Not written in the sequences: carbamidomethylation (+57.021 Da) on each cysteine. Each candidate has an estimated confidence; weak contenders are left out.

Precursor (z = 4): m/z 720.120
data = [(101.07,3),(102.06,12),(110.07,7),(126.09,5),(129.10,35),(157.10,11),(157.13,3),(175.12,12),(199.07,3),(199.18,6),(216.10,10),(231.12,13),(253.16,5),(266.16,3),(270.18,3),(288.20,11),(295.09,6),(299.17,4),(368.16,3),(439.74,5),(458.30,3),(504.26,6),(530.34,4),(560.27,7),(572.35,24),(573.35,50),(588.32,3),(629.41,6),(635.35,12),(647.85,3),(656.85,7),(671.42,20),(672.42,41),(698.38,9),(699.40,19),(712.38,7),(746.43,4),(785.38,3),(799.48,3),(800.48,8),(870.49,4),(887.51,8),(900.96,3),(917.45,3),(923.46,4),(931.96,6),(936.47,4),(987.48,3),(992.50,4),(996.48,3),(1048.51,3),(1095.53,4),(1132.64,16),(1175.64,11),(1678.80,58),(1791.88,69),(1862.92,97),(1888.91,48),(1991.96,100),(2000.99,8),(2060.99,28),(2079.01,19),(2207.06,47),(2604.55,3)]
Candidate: KIQHELEEAEERADIAESQVNK[Acetyl]LR
Assignment confidence: low
Also possible: KLQHELEEAEERADIAESQVNK[Acetyl]LR, low
Ions assigned, assuming the first: 175.12 is y1; 288.20 is y2; 572.35 is y4; 671.42 is y5; 799.48 is y6; 439.74 is b7 2+; 504.26 is b8 2+; 1678.80 is b14; 560.27 is b14 3+; 1791.88 is b15; 1862.92 is b16; 931.96 is b16 2+; 1991.96 is b17; 996.48 is b17 2+; 2079.01 is b18; 2207.06 is b19; 923.46 is b16-NH3 2+; 987.48 is b17-H2O 2+; 2060.99 is b18-H2O; 1095.53 is b19-NH3 2+; 216.10 is internal-SQ; 101.07 is immonium Q; 102.06 is immonium E; 110.07 is immonium H; 126.09 is immonium K(ac)-NH3

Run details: The sample under study is from Mus musculus. Experimental condition: genotype: PABPN1 knockdown (shRNA); extract: acetyl-lysine peptide enrichment. Digestion of the proteins employed trypsin. Instrument for these spectra: Q Exactive.